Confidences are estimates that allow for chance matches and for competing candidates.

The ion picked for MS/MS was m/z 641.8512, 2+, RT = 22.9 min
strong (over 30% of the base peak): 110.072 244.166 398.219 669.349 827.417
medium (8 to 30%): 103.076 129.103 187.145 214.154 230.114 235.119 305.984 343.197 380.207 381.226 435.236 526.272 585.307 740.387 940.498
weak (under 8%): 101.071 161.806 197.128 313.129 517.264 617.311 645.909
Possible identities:
1. ITQLSAPHC[Carbamidomethyl]KK, 99%
Mods: carbamidomethylation on C9
Error: +1.2 ppm
Matched intensity: 58%
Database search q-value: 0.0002
From protein: 2-aminomuconic semialdehyde dehydrogenase (ALDH8A1, Q9H2A2)
Position in protein: 239-249
Organism: Homo sapiens
Observed mass: 1281.688 Da
Stretches of unproven order: T2-Q3, P7-H8, C9-K11
Peaks accounted for: y3 435.236; y5 669.349; y6 740.387; y7 827.417; y8 940.498; y10²⁺ 585.307; b3 343.197; y1-H2O 129.103; y9-NH3²⁺ 526.272; b2-H2O 197.128; a2 187.145; internal TQ 230.114; internal PH 235.119; imm Q 101.071; imm H 110.072

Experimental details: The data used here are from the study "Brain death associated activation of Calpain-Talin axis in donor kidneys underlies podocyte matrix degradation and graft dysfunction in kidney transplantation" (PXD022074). The sample was obtained from Homo sapiens. Peptides were generated by digestion with trypsin. Instrument for these spectra: Q Exactive HF.